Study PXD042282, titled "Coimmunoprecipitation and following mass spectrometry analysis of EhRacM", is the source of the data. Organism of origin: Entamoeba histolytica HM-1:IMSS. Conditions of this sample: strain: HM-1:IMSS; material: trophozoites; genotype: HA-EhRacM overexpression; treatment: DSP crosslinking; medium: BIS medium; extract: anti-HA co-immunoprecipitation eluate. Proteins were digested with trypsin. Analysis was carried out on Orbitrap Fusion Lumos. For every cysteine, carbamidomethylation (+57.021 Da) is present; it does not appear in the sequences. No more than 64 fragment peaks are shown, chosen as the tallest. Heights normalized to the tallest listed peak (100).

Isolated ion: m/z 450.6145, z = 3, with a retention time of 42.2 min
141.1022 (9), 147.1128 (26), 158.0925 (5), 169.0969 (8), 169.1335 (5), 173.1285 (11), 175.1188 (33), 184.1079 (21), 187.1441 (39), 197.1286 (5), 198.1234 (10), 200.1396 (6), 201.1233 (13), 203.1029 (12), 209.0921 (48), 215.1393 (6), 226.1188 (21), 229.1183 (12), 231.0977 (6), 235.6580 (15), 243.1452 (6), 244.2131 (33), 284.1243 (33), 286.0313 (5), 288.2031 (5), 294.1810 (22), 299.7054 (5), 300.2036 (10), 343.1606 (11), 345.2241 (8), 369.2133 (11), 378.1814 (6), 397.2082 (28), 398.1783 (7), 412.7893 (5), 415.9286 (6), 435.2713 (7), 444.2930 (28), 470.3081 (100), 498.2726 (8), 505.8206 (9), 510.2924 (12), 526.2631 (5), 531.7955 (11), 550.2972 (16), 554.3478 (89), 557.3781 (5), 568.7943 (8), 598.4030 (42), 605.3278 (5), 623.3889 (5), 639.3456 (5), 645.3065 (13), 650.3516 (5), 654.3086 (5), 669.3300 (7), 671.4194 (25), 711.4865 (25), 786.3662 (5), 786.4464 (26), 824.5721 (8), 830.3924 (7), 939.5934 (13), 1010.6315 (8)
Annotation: 175.1188 [y1], 470.3081 [y4], 235.6580 [y4++], 598.4030 [y5], 299.7054 [y5++], 711.4865 [y6], 824.5721 [y7], 412.7893 [y7++], 939.5934 [y8], 1010.6315 [y9], 505.8206 [y9++], 554.3478 [y10++], 243.1452 [b2], 526.2631 [b5], 639.3456 [b6], 158.0925 [y1-NH3], 226.1188 [b2-NH3], 284.1243 [int(PAD)], 397.2082 [int(PADL)], 510.2924 [int(PADLI)]
Best candidate: NKPADLIKPVVR
Est. probability: 0.99
Modified residues: none
Elemental formula: C61H108N18O16
Error: +1.9 ppm
Explained intensity: 46%
Further peaks fit a co-eluting peptide: IDNIVVAR (2+, m/z 450.27): 229.1183 [b2], 343.1606 [b3], 345.2241 [y3], 444.2930 [y4], 557.3781 [y5], 671.4194 [y6], 786.4464 [y7]